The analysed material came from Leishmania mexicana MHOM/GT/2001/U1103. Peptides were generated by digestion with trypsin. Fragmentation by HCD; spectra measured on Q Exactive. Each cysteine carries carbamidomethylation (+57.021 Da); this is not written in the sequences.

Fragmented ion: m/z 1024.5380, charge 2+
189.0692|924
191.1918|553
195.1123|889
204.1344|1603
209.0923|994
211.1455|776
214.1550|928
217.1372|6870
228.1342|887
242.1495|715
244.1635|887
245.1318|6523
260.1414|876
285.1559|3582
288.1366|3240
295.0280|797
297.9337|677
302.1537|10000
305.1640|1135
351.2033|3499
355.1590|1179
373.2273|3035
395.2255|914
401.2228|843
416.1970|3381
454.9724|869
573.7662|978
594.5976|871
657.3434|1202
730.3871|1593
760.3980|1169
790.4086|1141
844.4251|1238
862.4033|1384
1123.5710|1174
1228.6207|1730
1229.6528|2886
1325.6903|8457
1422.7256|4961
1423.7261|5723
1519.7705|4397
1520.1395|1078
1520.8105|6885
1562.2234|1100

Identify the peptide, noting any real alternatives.
IMGVQPPPPSSLNHELFGK
Probability correct: 99%
Competing matches: none

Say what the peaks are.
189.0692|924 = int MG
191.1918|553 = none
195.1123|889 = int PP
204.1344|1603 = y2
209.0923|994 = none
211.1455|776 = none
214.1550|928 = none
217.1372|6870 = a2
228.1342|887 = int VQ
242.1495|715 = none
244.1635|887 = none
245.1318|6523 = b2
260.1414|876 = none
285.1559|3582 = int GVQ
288.1366|3240 = int MGV
295.0280|797 = none
297.9337|677 = none
302.1537|10000 = b3
305.1640|1135 = none
351.2033|3499 = y3
355.1590|1179 = none
373.2273|3035 = a4
395.2255|914 = none
401.2228|843 = b4
416.1970|3381 = int MGVQ
454.9724|869 = none
573.7662|978 = none
594.5976|871 = none
657.3434|1202 = none
730.3871|1593 = y6
760.3980|1169 = y14²⁺
790.4086|1141 = none
844.4251|1238 = y7
862.4033|1384 = none
1123.5710|1174 = none
1228.6207|1730 = y11
1229.6528|2886 = none
1325.6903|8457 = y12
1422.7256|4961 = y13
1423.7261|5723 = y13 iso1
1519.7705|4397 = y14
1520.1395|1078 = none
1520.8105|6885 = none
1562.2234|1100 = none